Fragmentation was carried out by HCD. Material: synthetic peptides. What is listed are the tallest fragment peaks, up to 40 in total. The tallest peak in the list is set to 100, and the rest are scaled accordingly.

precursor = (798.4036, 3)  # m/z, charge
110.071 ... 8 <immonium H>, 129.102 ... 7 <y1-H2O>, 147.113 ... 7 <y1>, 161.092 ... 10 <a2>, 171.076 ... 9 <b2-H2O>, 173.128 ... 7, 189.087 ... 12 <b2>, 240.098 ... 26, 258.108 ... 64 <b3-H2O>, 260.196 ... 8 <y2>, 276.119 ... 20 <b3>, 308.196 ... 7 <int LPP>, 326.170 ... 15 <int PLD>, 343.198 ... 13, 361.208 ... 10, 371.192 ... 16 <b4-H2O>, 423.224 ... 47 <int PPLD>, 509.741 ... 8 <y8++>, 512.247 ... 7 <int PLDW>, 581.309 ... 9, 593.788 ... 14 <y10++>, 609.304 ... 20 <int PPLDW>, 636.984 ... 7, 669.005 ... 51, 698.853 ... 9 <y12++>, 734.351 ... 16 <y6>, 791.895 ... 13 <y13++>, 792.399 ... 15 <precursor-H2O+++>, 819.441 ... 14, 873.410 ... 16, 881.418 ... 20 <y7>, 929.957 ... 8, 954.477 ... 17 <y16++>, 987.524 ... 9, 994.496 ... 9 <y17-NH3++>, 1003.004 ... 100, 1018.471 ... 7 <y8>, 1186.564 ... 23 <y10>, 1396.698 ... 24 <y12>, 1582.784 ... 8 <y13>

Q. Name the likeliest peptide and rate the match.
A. TSSLPPLDWPLPAHFGQC(cam)ELK
Confidence in the match: very strong